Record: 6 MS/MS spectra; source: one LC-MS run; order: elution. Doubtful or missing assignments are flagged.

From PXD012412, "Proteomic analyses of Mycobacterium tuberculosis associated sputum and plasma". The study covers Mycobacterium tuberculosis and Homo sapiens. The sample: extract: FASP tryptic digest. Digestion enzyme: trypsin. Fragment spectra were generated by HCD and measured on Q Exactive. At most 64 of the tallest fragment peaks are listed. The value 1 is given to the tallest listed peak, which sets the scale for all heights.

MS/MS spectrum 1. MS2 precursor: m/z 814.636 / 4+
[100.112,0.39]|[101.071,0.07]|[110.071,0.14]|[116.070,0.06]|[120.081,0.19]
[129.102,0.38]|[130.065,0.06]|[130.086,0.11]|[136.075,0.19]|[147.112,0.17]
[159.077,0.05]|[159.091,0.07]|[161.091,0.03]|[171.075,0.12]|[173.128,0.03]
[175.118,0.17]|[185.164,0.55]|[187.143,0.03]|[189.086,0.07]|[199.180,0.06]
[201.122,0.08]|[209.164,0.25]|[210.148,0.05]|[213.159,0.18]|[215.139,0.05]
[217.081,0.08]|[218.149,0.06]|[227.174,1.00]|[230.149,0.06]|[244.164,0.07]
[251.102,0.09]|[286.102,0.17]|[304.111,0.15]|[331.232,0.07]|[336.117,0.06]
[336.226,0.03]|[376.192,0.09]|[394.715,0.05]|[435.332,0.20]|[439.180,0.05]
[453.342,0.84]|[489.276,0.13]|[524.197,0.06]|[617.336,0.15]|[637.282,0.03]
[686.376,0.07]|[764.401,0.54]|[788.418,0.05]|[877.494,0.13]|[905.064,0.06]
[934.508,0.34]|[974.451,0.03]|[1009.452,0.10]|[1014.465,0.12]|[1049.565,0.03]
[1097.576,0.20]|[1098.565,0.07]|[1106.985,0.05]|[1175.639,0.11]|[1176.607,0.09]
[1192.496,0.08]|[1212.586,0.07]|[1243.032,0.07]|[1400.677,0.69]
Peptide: LVTDLTKVHTEC(+71.04)CHGDLLECADDRADLAK, 0.30
Precursor neutral mass: 3254.515 Da
Identified fragments: 147.112: y1, 218.149: y2, 331.232: y3, 788.418: y7, 394.715: y7(2+), 1243.032: y22(2+), 213.159: b2, 129.102: y1-H2O, 130.086: y1-NH3, 201.122: y2-NH3, 185.164: a2, 110.071: Imm-H

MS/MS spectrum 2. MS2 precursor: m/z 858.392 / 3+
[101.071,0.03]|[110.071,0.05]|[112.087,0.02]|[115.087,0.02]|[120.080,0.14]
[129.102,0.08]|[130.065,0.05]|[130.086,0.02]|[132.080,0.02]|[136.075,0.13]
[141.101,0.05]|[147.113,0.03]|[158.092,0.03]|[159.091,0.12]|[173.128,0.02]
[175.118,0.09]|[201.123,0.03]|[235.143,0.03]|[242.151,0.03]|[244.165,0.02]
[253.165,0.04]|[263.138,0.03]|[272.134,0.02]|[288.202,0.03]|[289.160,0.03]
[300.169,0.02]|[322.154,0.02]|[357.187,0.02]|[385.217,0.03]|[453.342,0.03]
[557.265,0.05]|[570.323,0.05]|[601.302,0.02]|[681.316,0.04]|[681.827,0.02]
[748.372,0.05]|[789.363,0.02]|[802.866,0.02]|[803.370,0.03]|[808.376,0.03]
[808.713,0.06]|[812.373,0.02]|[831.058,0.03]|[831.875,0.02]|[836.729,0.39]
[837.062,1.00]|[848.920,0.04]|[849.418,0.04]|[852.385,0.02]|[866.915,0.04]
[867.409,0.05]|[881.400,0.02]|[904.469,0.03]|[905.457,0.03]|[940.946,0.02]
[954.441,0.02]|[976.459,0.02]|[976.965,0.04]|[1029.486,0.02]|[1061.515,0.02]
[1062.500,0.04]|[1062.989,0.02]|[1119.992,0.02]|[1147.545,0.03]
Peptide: LRDGDRFWWENEGVFSM(+15.99)QQR selected as M+1, 0.55 / LRDGDRFWWEN(+0.98)EGVFSM(+15.99)QQR, 0.15
Either deamidation, or the instrument picked a heavier isotope.
Precursor neutral mass: 2572.154 Da (M+1 peak)
Identified fragments under the best match: 175.118: y1, 812.373: y6, 385.217: b3, 557.265: b5, 357.187: b6(2+), 681.316: b10(2+), 802.866: b12(2+), 954.441: b15(2+), 158.092: y1-NH3, 601.302: y5-CH4SO, 748.372: y6-CH4SO, 1147.545: y10-CH4SO, 253.165: b2-NH3, 1029.486: b8-NH3, 836.729: precursor-CH4SO(3+), 852.385: precursor-NH3(3+), 101.071: Imm-Q, 112.087: Imm-R-NH3, 120.080: Imm-F, 159.091: Imm-W, 803.370: b12(2+) iso1, 837.062: precursor-CH4SO(3+) iso1

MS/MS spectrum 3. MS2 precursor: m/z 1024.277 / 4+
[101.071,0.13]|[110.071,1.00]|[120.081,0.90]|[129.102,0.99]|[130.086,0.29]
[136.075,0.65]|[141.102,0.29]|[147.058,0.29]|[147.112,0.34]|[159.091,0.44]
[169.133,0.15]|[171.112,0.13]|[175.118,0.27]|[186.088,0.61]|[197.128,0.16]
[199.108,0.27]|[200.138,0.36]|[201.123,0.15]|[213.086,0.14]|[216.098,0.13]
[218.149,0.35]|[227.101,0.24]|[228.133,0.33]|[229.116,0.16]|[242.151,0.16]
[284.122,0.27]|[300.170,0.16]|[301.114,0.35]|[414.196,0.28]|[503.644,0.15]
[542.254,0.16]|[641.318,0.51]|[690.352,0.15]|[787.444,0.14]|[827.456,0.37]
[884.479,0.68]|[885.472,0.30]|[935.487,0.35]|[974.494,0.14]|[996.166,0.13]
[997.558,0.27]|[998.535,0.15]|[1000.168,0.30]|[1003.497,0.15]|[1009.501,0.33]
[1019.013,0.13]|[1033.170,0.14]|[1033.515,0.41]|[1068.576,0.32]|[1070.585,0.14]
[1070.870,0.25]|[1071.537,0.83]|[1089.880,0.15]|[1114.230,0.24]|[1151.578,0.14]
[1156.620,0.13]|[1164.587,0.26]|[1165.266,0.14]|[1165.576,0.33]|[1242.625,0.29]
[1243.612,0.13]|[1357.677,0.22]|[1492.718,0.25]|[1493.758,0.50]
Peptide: none found
Precursor neutral mass: 4093.079 Da

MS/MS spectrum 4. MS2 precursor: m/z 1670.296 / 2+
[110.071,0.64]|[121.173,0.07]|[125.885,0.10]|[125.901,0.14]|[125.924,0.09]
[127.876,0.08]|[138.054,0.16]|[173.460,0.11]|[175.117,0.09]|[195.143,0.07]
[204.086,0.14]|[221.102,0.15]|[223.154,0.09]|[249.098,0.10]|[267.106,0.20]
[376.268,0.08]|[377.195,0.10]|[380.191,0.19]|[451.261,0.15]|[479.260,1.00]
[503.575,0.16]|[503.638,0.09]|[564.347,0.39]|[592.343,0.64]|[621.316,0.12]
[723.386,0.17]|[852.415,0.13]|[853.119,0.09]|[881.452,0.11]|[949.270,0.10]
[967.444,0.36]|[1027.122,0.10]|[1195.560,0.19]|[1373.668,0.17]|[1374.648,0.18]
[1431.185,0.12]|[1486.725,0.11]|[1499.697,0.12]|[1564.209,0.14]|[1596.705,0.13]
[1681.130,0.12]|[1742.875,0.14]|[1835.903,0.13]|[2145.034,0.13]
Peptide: VIEHIMEDLDTNADKQ(+0.98)LSFEEFIMLMAR, 0.55 / VIEHIMEDLDTN(+0.98)ADKQLSFEEFIMLMAR, 0.35
Positional isomers that this scan does not fully resolve.
Precursor neutral mass: 3338.577 Da
Identified fragments under the best match: 175.117: y1, 377.195: y3, 621.316: y5, 881.452: y7, 1373.668: y11, 1486.725: y12, 2145.034: y18, 1374.648: y23(2+), 1431.185: y24(2+), 1499.697: y25(2+), 1564.209: y26(2+), 479.260: b4, 592.343: b5, 723.386: b6, 852.415: b7, 967.444: b8, 1195.560: b10, 1596.705: b14, 451.261: a4, 564.347: a5, 249.098: int EH-H2O, 267.106: int EH, 380.191: int IEH, 110.071: Imm-H

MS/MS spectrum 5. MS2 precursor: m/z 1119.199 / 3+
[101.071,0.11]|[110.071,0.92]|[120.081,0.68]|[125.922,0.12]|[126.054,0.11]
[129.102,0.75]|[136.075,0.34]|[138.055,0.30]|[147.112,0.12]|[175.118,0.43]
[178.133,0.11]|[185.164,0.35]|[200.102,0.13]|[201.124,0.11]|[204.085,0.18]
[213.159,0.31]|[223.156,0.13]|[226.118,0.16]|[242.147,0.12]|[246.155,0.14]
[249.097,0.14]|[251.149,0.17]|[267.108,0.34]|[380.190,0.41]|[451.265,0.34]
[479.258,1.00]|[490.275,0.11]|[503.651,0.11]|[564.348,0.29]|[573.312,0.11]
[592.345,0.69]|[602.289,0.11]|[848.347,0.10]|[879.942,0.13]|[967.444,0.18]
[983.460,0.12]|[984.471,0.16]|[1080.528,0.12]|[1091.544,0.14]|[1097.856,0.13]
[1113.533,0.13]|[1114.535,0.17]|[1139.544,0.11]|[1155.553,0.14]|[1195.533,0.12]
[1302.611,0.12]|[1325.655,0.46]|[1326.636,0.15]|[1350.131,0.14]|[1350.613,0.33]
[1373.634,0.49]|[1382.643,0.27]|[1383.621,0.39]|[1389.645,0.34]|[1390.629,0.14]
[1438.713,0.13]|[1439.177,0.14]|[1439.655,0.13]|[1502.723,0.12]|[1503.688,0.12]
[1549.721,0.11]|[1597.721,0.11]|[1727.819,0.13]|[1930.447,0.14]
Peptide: VIEHIMEDLDTN(+0.98)ADKQLSFEEFIM(+15.99)LMAR, 0.75
Precursor neutral mass: 3354.575 Da
Identified fragments: 175.118: y1, 246.155: y2, 490.275: y4, 1155.553: y9, 1302.611: y10, 1389.645: y11, 1502.723: y12, 879.942: y14(2+), 1382.643: y23(2+), 1439.177: y24(2+), 213.159: b2, 479.258: b4, 592.345: b5, 967.444: b8, 1080.528: b9, 1597.721: b14, 573.312: y5-CH4SO, 1091.544: y9-CH4SO, 1325.655: y11-CH4SO, 1373.634: y23-H2O(2+), 185.164: a2, 451.265: a4, 564.348: a5, 1097.856: precursor-CH4SO(3+), 1113.533: precursor-NH3(3+), 201.124: int LS, 223.156: int HI-CO, 242.147: int QL, 249.097: int EH-H2O, 251.149: int HI, 267.108: int EH, 380.190: int IEH, 101.071: Imm-Q, 110.071: Imm-H, 120.081: Imm-F

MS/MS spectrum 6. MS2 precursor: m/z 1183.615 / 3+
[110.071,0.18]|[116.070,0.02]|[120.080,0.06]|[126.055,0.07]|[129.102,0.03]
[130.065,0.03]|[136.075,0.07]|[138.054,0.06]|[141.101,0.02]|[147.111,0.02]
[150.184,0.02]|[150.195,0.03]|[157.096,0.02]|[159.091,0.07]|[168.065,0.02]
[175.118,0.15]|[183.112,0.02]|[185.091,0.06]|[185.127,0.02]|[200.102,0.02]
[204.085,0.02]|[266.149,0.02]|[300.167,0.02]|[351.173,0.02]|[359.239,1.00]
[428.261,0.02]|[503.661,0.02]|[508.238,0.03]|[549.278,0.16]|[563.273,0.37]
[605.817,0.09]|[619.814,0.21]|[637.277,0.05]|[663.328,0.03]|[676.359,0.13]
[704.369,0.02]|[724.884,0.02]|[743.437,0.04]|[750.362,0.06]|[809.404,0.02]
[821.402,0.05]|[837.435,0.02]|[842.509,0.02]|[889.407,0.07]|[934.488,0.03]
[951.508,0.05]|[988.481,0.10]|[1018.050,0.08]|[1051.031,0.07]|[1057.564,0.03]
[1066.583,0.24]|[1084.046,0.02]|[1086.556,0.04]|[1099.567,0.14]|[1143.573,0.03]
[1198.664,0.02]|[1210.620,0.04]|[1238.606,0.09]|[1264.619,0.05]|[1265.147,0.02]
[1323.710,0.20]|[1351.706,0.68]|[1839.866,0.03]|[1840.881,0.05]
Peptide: SGNTFRPEVHLLPPPSEELALNELVTLTC(+31.99)LAR, 0.35
Precursor neutral mass: 3547.823 Da
Identified fragments: 175.118: y1, 359.239: y3, 809.404: y7, 1099.567: y20(2+), 663.328: b6, 889.407: b8, 988.481: b9, 563.273: b10(2+), 1238.606: b11, 619.814: b11(2+), 1351.706: b12, 676.359: b12(2+), 724.884: b13(2+), 1051.031: b19(2+), 1086.556: b20(2+), 837.435: y15-NH3(2+), 1210.620: a11, 1323.710: a12, 157.096: int PS-CO, 185.091: int PS, 185.127: int LA, 508.238: int PPPSE, 637.277: int PPPSEE, 110.071: Imm-H, 120.080: Imm-F